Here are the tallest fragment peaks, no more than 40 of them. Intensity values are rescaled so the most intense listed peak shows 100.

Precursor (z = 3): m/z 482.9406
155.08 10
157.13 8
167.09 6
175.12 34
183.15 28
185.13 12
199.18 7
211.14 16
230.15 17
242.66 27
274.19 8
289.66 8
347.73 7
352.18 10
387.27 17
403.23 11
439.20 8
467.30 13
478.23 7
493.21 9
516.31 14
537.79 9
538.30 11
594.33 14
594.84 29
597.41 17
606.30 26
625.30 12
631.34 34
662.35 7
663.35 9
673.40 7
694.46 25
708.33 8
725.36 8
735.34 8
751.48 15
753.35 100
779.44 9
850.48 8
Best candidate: [Carbamidomethyl]-KEYFAGPLPLVR
ID confidence: 0.60
Close rivals: KE[Carbamidomethyl]YFAGPLPLVR, probability 0.10
Same sequence; the site is what is uncertain.
Measured neutral mass: 1445.800 Da
Peak labels (top candidate):
int GP	155.08
y1	175.12
int PL-28	183.15
int PL	211.14
y4^2	242.66
y2	274.19
y6^2	347.73
y3	387.27
int YFAG	439.20
y4-17	467.30
b3	478.23
y5	597.41
b4	625.30
y6	694.46
a6	725.36
b6-18	735.34
y7	751.48
b6	753.35

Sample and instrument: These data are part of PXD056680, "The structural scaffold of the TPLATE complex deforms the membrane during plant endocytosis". In terms of species, the sample is from Arabidopsis thaliana. The study determines the structure and flexibility of the plant TPLATE endocytic complex by integrative structural approaches including crosslinking mass spectrometry. Enzymatic digestion was performed using trypsin.